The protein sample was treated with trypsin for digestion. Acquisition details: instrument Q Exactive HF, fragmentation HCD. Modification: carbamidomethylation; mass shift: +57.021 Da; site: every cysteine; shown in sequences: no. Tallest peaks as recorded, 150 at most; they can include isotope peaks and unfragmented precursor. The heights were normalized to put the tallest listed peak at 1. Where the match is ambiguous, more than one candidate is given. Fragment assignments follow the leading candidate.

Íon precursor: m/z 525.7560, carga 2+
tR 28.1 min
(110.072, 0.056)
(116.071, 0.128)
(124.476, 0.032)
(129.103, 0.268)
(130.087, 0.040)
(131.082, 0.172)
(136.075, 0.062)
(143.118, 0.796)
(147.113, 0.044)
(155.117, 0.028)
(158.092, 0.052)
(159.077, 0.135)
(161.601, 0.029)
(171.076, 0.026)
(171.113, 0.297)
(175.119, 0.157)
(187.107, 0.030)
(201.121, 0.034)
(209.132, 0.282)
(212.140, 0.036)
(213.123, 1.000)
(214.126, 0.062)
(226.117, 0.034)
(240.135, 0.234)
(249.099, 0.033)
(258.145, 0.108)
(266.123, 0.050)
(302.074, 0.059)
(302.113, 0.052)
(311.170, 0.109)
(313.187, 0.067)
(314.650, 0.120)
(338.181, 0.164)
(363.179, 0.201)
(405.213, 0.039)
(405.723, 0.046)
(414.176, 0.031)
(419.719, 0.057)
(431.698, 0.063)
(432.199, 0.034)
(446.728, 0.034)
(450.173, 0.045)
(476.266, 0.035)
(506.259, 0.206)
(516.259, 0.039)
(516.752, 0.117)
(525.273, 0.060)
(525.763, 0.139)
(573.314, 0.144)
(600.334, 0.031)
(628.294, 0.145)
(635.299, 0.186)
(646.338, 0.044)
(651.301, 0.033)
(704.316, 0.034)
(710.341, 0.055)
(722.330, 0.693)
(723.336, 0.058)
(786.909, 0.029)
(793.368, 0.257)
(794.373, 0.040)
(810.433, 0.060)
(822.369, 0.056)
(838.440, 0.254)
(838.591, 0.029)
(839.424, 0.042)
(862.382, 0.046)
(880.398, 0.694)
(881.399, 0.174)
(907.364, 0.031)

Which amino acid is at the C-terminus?
R, arginine.

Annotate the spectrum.
m/z 175.119: y1 +R
m/z 405.213: y3 +TE
m/z 506.259: y4 +T
m/z 635.299: y5 +E
m/z 722.330: y6 +S
m/z 793.368: y7 +A
m/z 880.398: y8 +S
m/z 171.113: b2 +GL
m/z 258.145: b3 +S
m/z 158.092: y1-NH3
m/z 704.316: y6-H2O
m/z 862.382: y8-H2O
m/z 431.698: y8-H2O^2+
m/z 240.135: b3-H2O
m/z 311.170: b4-H2O
m/z 628.294: b7-H2O
m/z 143.118: a2
m/z 516.752: precursor-H2O^2+
m/z 131.082: internal SA-CO
m/z 159.077: internal SA
m/z 201.121: internal LS
m/z 432.199: y8-H2O^2+ M+1
m/z 723.336: y6 M+1
m/z 794.373: y7 M+1
m/z 881.399: y8 M+1

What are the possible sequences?
GLSASETTER
Confidence: 0.99

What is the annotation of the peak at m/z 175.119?
At m/z 175.119: y1, corresponding to the last residue (R), charge 1+.

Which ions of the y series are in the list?
y1, y3, y4, y5, y6, y7 and y8.